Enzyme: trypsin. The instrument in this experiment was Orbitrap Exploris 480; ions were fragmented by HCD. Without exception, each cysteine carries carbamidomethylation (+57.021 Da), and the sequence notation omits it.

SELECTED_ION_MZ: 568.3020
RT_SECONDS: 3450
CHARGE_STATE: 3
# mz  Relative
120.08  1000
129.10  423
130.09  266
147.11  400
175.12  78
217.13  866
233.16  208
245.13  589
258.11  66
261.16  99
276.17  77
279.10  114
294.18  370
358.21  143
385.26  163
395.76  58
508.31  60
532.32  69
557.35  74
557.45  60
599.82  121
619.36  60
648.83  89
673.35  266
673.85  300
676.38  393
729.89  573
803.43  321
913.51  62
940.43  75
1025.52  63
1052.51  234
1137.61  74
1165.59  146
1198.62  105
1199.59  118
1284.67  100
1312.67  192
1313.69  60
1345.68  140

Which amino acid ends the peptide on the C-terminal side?
Lysine [K].

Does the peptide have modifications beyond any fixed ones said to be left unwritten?
No, none to report.

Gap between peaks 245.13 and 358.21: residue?
The gap amounts to 113.08; the matching residue is leucine or isoleucine (L/I) at residue mass 113.08.

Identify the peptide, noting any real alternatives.
PFLFGSNRFETLFK, 99%

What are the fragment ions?
147.11	y1
294.18	y2
508.31	y4
1198.62	y10
599.82	y10++
1345.68	y11
673.35	y11++
729.89	y12++
803.43	y13++
245.13	b2
358.21	b3
648.83	b11++
129.10	y1-H2O
130.09	y1-NH3
276.17	y2-H2O
217.13	a2
233.16	FL-CO internal
261.16	FL internal
120.08	F immonium
673.85	y11++ isotope

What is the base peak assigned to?
m/z 120.08, ion F immonium, the immonium ion of phenylalanine.

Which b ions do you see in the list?
b2, b3 and b11.

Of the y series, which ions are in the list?
y1, y2, y4, y10, y11, y12 and y13.